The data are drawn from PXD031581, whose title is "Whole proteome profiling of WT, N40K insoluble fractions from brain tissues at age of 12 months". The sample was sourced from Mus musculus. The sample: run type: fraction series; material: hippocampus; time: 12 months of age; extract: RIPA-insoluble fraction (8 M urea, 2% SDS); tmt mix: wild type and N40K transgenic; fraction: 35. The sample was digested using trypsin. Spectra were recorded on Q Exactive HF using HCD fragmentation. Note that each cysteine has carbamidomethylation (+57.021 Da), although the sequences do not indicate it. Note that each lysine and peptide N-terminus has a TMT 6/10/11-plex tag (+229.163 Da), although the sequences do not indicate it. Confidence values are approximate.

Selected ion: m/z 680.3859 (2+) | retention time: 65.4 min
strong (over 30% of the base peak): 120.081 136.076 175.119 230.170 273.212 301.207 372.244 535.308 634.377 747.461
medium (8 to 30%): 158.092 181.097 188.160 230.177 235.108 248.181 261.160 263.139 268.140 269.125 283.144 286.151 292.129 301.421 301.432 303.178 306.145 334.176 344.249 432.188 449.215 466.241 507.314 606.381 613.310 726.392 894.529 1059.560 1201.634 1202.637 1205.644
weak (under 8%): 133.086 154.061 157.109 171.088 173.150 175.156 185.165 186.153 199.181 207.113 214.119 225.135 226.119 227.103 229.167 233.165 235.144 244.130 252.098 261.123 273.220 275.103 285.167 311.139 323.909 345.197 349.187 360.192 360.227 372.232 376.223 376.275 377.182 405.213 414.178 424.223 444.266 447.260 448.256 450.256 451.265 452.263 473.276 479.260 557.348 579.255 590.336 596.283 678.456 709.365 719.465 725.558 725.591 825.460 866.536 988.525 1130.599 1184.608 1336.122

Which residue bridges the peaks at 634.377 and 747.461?
The distance between the peaks is 113.084, which fits the residue mass of leucine or isoleucine (L/I), 113.084.

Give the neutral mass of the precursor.
Taking the proton mass 1.00728 off the m/z and then multiplying by 2 gives 1358.757 Da.

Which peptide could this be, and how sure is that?
AAYVLFYQR
Certainty: firm

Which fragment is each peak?
mz,ion
120.08,immonium F
136.08,immonium Y
157.11,y1-H2O
158.09,y1-NH3
175.12,y1
207.11,int(AY-CO)
230.17,intact tag
233.17,int(LF-CO)
235.11,int(AY)
235.14,int(YV-CO)
261.16,int(LF)
263.14,int(YV)
273.21,a1
283.14,int(FY-CO)
285.17,y2-H2O
286.15,y2-NH3
292.13,int(YQ)
301.21,b1
303.18,y2
311.14,int(FY)
334.18,int(AYV)
344.25,a2
360.23,int(VLF)
372.24,b2
376.22,int(YVL)
424.22,int(LFY)
447.26,int(AYVL)
449.22,y3-NH3
466.24,y3
507.31,a3
535.31,b3
596.28,y4-NH3
606.38,a4
613.31,y4
634.38,b4
709.37,y5-NH3
719.47,a5
726.39,y5
747.46,b5
825.46,y6
866.54,a6
894.53,b6
988.53,y7
1059.56,y8

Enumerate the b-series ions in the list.
b1, b2, b3, b4, b5 and b6.

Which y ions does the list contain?
y1, y2, y3, y4, y5, y6, y7 and y8.

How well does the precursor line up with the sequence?
The m/z calculates to 680.3848, so the error is +1.7 ppm.

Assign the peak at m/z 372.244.
That's b2 at m/z 372.244, in other words the first 2 residues (AA), charge 1+.